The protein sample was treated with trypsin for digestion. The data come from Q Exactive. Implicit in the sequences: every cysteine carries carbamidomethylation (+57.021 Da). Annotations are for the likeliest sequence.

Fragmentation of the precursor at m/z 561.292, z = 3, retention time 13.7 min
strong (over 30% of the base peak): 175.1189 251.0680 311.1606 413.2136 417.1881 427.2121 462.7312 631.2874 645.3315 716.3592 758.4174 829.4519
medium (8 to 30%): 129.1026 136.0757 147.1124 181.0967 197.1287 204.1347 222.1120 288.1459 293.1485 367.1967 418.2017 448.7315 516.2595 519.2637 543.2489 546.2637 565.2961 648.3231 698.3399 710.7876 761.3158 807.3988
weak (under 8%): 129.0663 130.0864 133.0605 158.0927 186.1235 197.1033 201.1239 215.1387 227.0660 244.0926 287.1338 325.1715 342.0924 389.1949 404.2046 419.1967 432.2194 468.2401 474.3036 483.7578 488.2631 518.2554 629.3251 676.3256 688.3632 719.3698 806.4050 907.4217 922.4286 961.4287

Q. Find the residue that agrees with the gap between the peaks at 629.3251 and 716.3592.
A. The spacing comes out at 87.0341. That corresponds to serine (S), residue mass 87.0320.

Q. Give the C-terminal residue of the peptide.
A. Arginine (R)

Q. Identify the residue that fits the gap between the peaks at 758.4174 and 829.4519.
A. A residue mass of 71.0371, that of alanine (A), matches the observed gap of 71.0345.

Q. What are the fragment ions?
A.
* 758.4174 = y6
* 427.2121 = b7 2+
* 175.1189 = y1
* 462.7312 = b8 2+
* 716.3592 = b6
* 829.4519 = y7
* 645.3315 = y5
* 418.2017 = b7-H2O 2+
* 546.2637 = y4
* 698.3399 = b6-H2O
* 629.3251 = b5
* 907.4217 = b8-NH3
* 688.3632 = a6
* 158.0927 = y1-NH3
* 483.7578 = y8 2+

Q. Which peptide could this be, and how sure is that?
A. TREELSHALVENQR 98%

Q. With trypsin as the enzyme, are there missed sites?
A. Yes, 1: after R2.

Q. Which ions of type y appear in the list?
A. y1, y4, y5, y6, y7 and y8.

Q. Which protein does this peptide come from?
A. Membrane protein (MXAN_5028, Q1D2E0), residues 116 to 129.